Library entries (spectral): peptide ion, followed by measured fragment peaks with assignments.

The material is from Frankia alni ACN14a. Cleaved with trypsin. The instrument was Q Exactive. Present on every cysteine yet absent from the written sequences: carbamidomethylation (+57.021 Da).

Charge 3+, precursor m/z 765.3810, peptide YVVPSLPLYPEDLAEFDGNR
[1635.767, 146] [y14];
[1425.629, 138] [y12];
[1262.567, 999] [y11];
[1165.516, 212] [y10];
[1036.469, 403] [y9];
[948.481, 170];
[921.444, 372] [y8];
[869.505, 137] [b8];
[808.357, 910] [y7];
[770.402, 139];
[737.320, 709] [y6];
[735.410, 138];
[715.327, 143] [internal PLYPED];
[671.376, 204] [internal PSLPLY];
[659.376, 212] [b6];
[653.367, 175];
[643.384, 127];
[641.366, 142] [b6-H2O];
[636.340, 160];
[631.787, 277] [y11^2];
[608.277, 540] [y5];
[560.311, 120];
[508.315, 146] [internal PSLPL];
[461.207, 260] [y4];
[455.214, 121] [internal PEDL];
[374.208, 279] [internal PLY];
[362.208, 139] [b3];
[346.183, 866] [y3];
[342.129, 729] [internal PED];
[298.176, 146] [internal PSL];
[280.166, 285] [internal PSL-H2O];
[263.139, 886] [b2];
[235.144, 703] [a2];
[227.103, 234] [internal PE];
[211.144, 382] [internal LP];
[199.108, 183] [internal PE-CO];
[185.092, 127] [internal PS];
[183.149, 220] [internal LP-CO];
[175.119, 230] [y1];
[167.082, 125] [internal PS-H2O]
Match probability: 0.99

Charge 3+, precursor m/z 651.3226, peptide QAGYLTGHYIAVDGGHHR
[1124.557, 383] [y10];
[1061.578, 154];
[1059.570, 171];
[961.495, 563] [y9];
[893.484, 378];
[891.472, 321];
[876.929, 232] [y16^2];
[863.468, 140];
[848.412, 992] [y8];
[811.384, 222];
[810.397, 183];
[777.374, 430] [y7];
[766.889, 159] [y14^2];
[710.854, 164] [y13^2 iso1];
[710.346, 163] [y13^2];
[695.385, 356];
[678.305, 679] [y6];
[673.337, 172];
[645.323, 169] [prec-H2O^3];
[613.331, 460];
[598.328, 154];
[572.283, 156];
[563.280, 782] [y5];
[544.283, 141];
[543.768, 151] [b10-H2O^2];
[487.229, 373] [b9-H2O^2];
[405.698, 452] [b8-H2O^2];
[403.163, 185] [b4-NH3];
[391.699, 209];
[375.165, 383];
[359.028, 348];
[348.196, 568];
[312.179, 189] [y2];
[296.134, 145] [internal TGH];
[200.104, 235] [b2];
[193.098, 176];
[175.119, 459] [y1];
[172.108, 191] [a2];
[155.082, 309];
[136.076, 999] [Imm-Y]
Match probability: 0.99

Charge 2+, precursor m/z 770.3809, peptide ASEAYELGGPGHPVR
[1252.650, 114] [y12];
[1183.638, 45];
[1181.609, 372] [y11];
[1050.556, 109];
[1018.545, 488] [y10];
[1014.506, 76];
[929.951, 85];
[889.500, 513] [y9];
[880.411, 139];
[776.416, 999] [y8];
[753.434, 99];
[750.346, 101];
[726.428, 153];
[719.400, 316] [y7];
[662.375, 195] [y6];
[633.257, 82] [b6-H2O];
[539.293, 182];
[508.303, 82] [y4];
[494.225, 87];
[412.228, 252];
[411.223, 234];
[371.240, 456] [y3];
[364.151, 104] [internal EAY];
[359.206, 366];
[359.156, 241] [b4];
[341.146, 124] [b4-H2O];
[293.114, 118] [internal YE];
[288.119, 304] [b3];
[272.172, 79];
[270.108, 293] [b3-H2O];
[255.146, 93];
[235.108, 93] [internal AY];
[215.215, 61];
[201.087, 100] [internal EA];
[175.119, 427] [y1];
[169.097, 45];
[159.076, 201] [b2];
[141.066, 117] [b2-H2O];
[136.076, 86] [Imm-Y];
[131.082, 49] [a2]
Match probability: 0.99